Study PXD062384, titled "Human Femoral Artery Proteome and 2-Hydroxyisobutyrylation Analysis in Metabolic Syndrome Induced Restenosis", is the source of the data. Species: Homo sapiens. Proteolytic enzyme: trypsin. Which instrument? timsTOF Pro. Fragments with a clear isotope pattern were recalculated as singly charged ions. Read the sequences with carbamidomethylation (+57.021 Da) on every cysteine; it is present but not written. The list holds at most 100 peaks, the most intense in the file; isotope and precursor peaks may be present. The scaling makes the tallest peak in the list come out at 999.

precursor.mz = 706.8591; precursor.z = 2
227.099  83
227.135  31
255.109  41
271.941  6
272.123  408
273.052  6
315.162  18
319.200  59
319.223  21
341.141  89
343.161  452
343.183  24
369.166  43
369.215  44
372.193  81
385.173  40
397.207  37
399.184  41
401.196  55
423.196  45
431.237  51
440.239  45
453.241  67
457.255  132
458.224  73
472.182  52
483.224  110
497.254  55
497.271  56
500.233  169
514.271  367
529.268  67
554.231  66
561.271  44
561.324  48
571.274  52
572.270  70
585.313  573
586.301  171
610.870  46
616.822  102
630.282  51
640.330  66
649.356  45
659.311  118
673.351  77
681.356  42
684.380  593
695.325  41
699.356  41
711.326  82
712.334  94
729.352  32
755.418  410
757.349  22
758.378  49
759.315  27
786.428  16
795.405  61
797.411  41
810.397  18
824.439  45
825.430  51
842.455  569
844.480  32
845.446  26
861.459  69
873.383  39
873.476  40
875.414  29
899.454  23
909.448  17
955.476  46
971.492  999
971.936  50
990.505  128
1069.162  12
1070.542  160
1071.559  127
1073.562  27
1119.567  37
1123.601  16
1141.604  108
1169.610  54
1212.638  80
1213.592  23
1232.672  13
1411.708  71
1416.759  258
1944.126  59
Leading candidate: AEAAVESAVAGPQGR, near certain, 99%
PTMs: none; Formula: C58H97N19O22; Backbone bonds with an ion: 10 of 14; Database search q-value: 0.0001; Protein match: Sedoheptulokinase (SHPK, Q9UHJ6); Protein's organism: Homo sapiens; Measured neutral mass: 1411.704 Da; Order not fixed by the main ion series: A1-E2, P12-R15
Fragment annotation: 272.123: b3, 343.161: b4, 457.255: y4, 497.254: y5-NH3, 514.271: y5, 571.274: b6, 585.313: y6, 684.380: y7, 711.326: b8-H2O, 729.352: b8, 755.418: y8, 810.397: b9-H2O, 824.439: y9-H2O, 825.430: y9-NH3, 842.455: y9, 899.454: b10, 971.492: y10, 1070.542: y11, 1123.601: y12-H2O, 1141.604: y12, 1212.638: y13